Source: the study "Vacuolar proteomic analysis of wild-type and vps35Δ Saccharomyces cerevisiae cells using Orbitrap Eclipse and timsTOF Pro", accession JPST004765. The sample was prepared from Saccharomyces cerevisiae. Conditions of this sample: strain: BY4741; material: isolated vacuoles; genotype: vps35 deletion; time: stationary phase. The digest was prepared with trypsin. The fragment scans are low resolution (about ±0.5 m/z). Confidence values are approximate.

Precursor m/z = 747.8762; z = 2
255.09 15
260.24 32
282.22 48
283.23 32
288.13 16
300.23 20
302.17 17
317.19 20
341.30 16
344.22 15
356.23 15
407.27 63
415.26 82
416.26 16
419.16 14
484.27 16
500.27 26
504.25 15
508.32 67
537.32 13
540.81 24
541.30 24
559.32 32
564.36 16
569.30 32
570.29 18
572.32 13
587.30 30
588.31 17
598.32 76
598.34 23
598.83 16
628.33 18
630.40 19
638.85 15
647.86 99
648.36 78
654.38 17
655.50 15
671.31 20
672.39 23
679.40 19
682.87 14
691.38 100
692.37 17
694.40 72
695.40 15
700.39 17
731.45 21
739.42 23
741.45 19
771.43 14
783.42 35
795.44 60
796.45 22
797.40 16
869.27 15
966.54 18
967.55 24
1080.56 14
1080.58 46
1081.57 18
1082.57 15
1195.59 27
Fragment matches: [(691.38, "y12++"), (647.86, "y11++"), (415.26, "b4"), (598.32, "y10++"), (694.40, "y5"), (508.32, "y4"), (407.27, "y3"), (795.44, "y6"), (282.22, "b3-H2O"), (1080.58, "y9"), (783.42, "b8-H2O"), (569.30, "b6-H2O"), (260.24, "y2"), (587.30, "b6"), (1195.59, "y10"), (540.81, "y9++"), (672.39, "a7"), (796.45, "y6 iso1"), (300.23, "b3"), (1081.57, "y9 iso1"), (700.39, "b7"), (416.26, "b4 iso1"), (695.40, "y5 iso1")]
Top hit: ISVDN[Deamidated]GLTWTM[Oxidation]LK
ID confidence: moderate
Alternative assignments: none